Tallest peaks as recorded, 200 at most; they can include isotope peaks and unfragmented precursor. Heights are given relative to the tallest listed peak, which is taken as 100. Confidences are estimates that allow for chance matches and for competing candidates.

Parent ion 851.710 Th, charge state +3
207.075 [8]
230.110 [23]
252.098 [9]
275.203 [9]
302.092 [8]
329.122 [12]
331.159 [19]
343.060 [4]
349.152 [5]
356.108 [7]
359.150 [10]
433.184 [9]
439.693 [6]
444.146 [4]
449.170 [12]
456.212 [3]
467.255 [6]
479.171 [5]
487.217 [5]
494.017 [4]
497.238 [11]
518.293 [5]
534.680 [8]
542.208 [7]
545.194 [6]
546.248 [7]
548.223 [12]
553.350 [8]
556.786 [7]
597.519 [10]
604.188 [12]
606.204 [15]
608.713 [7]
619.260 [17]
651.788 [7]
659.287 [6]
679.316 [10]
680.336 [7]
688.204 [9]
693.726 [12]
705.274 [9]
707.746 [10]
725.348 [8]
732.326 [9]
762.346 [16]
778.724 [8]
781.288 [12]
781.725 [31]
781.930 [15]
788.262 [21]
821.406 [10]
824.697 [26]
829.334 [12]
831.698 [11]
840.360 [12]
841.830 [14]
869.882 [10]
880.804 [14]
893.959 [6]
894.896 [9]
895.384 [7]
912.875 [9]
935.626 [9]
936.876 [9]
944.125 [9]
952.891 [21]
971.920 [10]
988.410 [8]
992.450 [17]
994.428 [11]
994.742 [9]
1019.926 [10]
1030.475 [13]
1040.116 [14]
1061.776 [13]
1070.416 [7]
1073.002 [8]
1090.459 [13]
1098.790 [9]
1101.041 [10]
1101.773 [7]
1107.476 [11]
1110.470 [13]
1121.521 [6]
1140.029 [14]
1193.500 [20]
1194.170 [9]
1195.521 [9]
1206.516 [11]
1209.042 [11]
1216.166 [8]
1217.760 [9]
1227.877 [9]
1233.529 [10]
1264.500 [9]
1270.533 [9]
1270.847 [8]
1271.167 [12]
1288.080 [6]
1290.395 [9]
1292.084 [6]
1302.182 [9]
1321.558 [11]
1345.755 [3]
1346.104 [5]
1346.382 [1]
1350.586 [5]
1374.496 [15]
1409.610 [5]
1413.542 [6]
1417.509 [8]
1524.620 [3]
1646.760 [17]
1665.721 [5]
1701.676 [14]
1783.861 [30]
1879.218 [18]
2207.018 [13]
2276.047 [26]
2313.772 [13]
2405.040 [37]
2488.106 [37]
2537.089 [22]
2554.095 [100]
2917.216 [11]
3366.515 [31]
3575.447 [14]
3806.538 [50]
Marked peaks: 275.203 y2 | 518.293 y5 | 992.450 y9 | 1107.476 y10 | 732.326 y13²⁺ | 606.204 b5 | 705.274 b6 | 1090.459 b9 | 542.208 b5-CH4SO
Peptide call: M[Oxidation]EAEEVKEQINEDTEEDGGEKK
Conf.: strong, 90%
Other possibilities: -
Modifications: oxidation on M1
Theoretical neutral mass: 2552.1072 Da
Share of listed intensity explained: 6%
Protein match: High mobility group nucleosome-binding domain-containing protein 5 (Hmgn5, Q9JL35)
Protein positions: 92-113
Organism: Mus musculus
Stretches of unproven order: M1-E5, K7-Q9, I10-E12, T14-D17, G18-E20

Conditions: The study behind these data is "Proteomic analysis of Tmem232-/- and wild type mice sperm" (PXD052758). Taxonomy: Mus musculus. Conditions of this sample: material: sperm from caudal epididymis; time: 8 weeks old; multiplexed genotypes: Tmem232 knockout and wild type. Protein cleavage by trypsin. Spectra from timsTOF Pro. Fragments with a clear isotope pattern were recalculated as singly charged ions.